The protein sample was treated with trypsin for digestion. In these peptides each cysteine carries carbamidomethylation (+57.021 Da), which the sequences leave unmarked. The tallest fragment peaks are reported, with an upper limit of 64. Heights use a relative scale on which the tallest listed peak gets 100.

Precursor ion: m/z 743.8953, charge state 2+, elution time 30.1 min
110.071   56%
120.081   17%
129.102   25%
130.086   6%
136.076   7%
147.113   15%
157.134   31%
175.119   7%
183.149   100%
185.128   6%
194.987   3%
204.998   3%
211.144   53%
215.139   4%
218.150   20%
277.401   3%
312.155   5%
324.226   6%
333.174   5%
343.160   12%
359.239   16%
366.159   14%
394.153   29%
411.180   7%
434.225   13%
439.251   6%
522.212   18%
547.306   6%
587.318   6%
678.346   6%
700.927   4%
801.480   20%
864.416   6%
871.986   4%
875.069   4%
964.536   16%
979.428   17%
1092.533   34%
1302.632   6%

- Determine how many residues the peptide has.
  It contains 14 residues.

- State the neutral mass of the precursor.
  With 1.00728 as the proton mass, (m/z − 1.00728) × 2 = 1485.776 Da.

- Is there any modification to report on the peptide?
  No, there is none to report.

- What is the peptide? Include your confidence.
  AIPILDGEMLTDAK
How sure: 99%
Other contenders: none

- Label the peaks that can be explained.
  147.113: y1+, 218.150: y2+, 333.174: y3+, 434.225: y4+, 547.306: y5+, 678.346: y6+, 864.416: y8+, 979.428: y9+, 1092.533: y10+, 1302.632: y12+, 185.128: b2+, 129.102: y1-H2O+, 130.086: y1-NH3+, 157.134: a2+, 324.226: IPI internal, 439.251: PILD internal

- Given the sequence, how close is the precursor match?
  Expected m/z 743.8947; deviation +0.8 ppm.

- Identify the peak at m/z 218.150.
  The signal at m/z 218.150 corresponds to y2+, namely the last 2 residues (AK), charge 1+.

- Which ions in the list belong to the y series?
  y1, y2, y3, y4, y5, y6, y8, y9, y10 and y12.